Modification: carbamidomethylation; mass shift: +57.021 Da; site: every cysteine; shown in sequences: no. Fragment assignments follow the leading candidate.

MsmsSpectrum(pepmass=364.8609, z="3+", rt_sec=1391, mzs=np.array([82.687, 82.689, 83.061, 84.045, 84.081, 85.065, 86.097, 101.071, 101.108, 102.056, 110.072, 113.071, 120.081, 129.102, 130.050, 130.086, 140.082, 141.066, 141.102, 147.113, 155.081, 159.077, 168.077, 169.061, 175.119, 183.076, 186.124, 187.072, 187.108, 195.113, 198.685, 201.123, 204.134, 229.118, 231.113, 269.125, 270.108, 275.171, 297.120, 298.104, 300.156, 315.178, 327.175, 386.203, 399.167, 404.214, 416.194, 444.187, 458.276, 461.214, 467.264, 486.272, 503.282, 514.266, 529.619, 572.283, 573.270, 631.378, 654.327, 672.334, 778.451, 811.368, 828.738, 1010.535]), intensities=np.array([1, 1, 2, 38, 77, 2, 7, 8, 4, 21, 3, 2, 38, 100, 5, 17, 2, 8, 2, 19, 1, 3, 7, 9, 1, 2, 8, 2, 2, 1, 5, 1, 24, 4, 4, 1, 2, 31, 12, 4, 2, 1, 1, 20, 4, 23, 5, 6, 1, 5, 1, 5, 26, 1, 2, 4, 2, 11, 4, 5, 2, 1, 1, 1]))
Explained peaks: 147.113 [y1]; 204.134 [y2]; 275.171 [y3]; 404.214 [y4]; 503.282 [y5]; 631.378 [y6]; 778.451 [y7]; 129.102 [y1-H2O]; 130.086 [y1-NH3]; 186.124 [y2-H2O]; 187.108 [y2-NH3]; 386.203 [y4-H2O]; 168.077 [b2-H2O]; 169.061 [b2-NH3]; 297.120 [b3-H2O]; 298.104 [b3-NH3]; 444.187 [b4-H2O]; 572.283 [b5-H2O]; 573.270 [b5-NH3]; 672.334 [b6-NH3]; 101.071 [a1]; 159.077 [internal GE-CO]; 187.072 [internal GE]; 201.123 [internal VE-CO]; 229.118 [internal VE]; 300.156 [internal VEA]; 84.045 [immonium E-H2O]; 84.081 [immonium K-NH3]; 101.108 [immonium K]; 102.056 [immonium E]; 120.081 [immonium F]
Peptide call: QGEFKVEAGK
How sure: 99%
Lower-ranked matches: none found
PTMs: none
Calculated mass: 1091.5611 Da
Bonds covered: 7 of 9
Neutral mass: 1091.561 Da

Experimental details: The sample analysed here came from Schistosoma mansoni. Experimental condition: material: esophageal fragment; time: adult, 45 days after mouse infection. The proteins underwent trypsin digestion.